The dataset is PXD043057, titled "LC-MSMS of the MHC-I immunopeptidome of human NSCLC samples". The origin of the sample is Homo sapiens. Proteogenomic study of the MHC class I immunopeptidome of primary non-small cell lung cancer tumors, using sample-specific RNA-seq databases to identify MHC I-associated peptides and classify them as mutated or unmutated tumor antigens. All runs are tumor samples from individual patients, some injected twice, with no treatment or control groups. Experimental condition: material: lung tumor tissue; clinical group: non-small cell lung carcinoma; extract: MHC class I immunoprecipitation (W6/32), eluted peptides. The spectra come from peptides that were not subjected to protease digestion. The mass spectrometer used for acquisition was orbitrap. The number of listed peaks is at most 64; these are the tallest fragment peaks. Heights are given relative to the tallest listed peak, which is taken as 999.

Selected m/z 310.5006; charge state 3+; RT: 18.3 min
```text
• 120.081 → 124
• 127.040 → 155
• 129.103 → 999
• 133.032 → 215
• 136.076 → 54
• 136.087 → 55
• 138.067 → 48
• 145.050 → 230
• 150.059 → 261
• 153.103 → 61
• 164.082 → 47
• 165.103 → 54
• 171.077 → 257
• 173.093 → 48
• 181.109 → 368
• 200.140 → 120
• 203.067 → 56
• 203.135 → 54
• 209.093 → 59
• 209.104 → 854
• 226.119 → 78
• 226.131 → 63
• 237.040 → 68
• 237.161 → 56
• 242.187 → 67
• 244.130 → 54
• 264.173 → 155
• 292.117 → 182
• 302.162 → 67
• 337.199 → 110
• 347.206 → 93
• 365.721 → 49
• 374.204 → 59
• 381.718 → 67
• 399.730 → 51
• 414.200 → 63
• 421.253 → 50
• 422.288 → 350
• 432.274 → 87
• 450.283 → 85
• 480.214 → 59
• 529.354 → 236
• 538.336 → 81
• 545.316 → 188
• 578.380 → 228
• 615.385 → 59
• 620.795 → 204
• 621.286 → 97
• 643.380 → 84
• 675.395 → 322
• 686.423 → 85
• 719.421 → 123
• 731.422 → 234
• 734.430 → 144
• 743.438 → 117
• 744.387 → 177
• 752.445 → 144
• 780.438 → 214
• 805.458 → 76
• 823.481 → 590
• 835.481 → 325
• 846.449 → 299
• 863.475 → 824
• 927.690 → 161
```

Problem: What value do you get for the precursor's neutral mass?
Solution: (m/z − 1.00728) × 3 = 928.480 Da.

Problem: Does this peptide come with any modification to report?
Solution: No modification to report.

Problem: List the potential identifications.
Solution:
1) HAKIKDSM (prob. 99%)

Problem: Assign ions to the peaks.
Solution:
ion	m/z
y1	150.059
a2	181.109
b2	209.104
b3	337.199
b6^2	347.206
b7-H2O^2	381.718
a4	422.288
b4-H2O	432.274
b4	450.283
y4	480.214
b5	578.380
b6-H2O	675.395
a7	752.445
b7	780.438

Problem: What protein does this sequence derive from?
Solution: Tetratricopeptide repeat protein 7A (TTC7A, Q9ULT0), residues 82 to 89.

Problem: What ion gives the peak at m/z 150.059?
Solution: The signal at m/z 150.059 is annotated y1: the last residue (M), charge 1+.